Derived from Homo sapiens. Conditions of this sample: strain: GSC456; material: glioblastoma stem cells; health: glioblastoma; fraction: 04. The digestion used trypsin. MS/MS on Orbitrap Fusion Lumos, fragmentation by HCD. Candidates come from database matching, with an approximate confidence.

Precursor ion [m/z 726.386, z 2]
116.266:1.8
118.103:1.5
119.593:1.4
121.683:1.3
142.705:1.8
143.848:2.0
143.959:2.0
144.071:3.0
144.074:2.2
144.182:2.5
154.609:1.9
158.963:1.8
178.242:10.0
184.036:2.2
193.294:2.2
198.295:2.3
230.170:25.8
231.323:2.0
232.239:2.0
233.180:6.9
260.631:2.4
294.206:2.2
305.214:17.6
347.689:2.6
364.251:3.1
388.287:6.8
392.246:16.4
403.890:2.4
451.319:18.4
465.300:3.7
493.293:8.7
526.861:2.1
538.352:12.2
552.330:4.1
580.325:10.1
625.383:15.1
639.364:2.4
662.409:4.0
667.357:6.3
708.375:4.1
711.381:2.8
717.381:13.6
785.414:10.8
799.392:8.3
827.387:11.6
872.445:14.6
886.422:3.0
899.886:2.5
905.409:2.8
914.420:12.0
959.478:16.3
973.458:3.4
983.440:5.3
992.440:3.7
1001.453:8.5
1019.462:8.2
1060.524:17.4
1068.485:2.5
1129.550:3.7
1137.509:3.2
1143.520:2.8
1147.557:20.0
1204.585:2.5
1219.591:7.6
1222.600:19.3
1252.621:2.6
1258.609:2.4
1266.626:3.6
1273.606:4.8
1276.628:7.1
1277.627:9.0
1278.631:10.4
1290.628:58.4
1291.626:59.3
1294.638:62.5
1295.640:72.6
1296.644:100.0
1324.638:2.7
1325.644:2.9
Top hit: [+304.2071]-STSSC[+57.0215]SSK[+304.2071]
Probability: 99%
Could also be: none
Mods: a TMTpro tag on the N-terminus, carbamidomethylation on C5 and a TMTpro tag on K8 | Molecular formula: C46[13C]14H104N12[15N]4O22S | Explained intensity: 29% | From protein: Oxysterol-binding protein-related protein 3 (OSBPL3, Q9H4L5) | Species: Homo sapiens | Neutral mass: 1450.757 Da | Residues whose order the peaks leave open: none
Peak annotations: 451.319 y1 | 305.214 intact tag | 1060.524 y7 | 392.246 b1 | 959.478 y6 | 625.383 y3 | 872.445 y5 | 717.381 precursor-18^2+ | 538.352 y2 | 914.420 b6 | 827.387 b5 | 785.414 y4 | 580.325 b3 | 493.293 b2 | 1001.453 b7 | 799.392 a5 | 667.357 b4 | 983.440 b7-18 | 552.330 a3 | 465.300 a2 | 973.458 a7 | 364.251 a1 | 886.422 a6 | 639.364 a4